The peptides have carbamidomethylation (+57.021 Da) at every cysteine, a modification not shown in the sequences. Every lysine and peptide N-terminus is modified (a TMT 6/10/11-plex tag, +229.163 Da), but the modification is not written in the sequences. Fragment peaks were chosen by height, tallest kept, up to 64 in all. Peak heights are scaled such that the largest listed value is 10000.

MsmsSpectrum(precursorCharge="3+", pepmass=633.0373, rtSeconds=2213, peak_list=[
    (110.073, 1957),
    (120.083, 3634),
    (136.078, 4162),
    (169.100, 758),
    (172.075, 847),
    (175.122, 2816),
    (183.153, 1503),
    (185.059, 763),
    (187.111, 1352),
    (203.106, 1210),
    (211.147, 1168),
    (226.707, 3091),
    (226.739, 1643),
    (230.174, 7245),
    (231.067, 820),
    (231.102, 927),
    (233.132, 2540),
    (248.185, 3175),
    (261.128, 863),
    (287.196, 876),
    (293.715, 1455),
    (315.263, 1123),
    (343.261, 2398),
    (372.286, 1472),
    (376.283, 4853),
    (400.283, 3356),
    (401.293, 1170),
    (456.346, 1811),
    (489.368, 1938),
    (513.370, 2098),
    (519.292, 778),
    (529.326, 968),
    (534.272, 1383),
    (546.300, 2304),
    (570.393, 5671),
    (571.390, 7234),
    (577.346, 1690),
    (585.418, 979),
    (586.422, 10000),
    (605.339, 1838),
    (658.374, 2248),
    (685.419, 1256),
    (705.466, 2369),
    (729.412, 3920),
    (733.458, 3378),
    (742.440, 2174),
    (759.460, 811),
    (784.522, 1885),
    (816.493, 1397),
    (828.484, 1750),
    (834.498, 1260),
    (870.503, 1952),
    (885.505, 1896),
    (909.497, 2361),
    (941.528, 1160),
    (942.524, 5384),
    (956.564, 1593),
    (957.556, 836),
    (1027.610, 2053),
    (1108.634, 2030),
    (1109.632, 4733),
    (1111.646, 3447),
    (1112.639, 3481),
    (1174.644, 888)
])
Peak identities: y1 (175.122); cleaved tag (230.174); a1 (315.263); b1 (343.261); y3 (401.293); b2 (456.346); y5 (571.390); b4 (685.419); b5 (742.440); y7 (784.522); b6 (870.503); b7 (941.528); y9 (956.564); y9 13C (957.556); y10 (1027.610)
ID: ILDNGQAGDNVGLLLR
Confidence: 99%
Modifications: only the fixed ones
Precursor error: +14.2 ppm
Explained intensity: 24%
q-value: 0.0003
Measured neutral mass: 1896.090 Da
Order not shown by the fragments: D3-N4, G8-D9, N10-V11, G12-L13

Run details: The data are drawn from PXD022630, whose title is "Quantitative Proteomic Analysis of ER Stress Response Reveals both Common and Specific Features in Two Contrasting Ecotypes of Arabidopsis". The material is from Arabidopsis thaliana. Sample conditions: material: whole seedlings. The sample was digested using trypsin. Fragmentation was carried out by HCD, with Q Exactive as the instrument.